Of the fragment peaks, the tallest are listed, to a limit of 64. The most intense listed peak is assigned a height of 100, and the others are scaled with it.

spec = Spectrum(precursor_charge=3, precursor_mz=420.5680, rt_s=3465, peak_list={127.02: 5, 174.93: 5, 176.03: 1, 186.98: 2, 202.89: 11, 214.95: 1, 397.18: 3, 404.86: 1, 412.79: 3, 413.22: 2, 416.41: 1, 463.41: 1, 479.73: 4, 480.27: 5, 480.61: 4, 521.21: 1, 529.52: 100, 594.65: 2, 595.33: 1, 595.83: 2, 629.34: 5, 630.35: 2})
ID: SDVLRDALSKR - 0.85
Elemental formula: C52H94N18O18
Precursor error: -13.6 ppm
Explained intensity: 73%
Bonds covered: 2 of 10
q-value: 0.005
Protein match: CRISPR-associated RAMP protein, Cmr6 family (dsmv_0845, S7T9L2)
Residues: 63-73
Ion assignments: 202.89: b2, 397.18: b4-H2O, 480.27: y8^2+, 529.52: y9^2+

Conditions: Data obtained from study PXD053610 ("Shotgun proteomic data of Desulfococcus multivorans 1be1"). Taxon: Desulfococcus multivorans DSM 2059. Enzyme used for proteolysis: trypsin. These spectra were measured on Bruker Daltonics amaZon series. Fragment masses are of low resolution, good to about 0.5 m/z.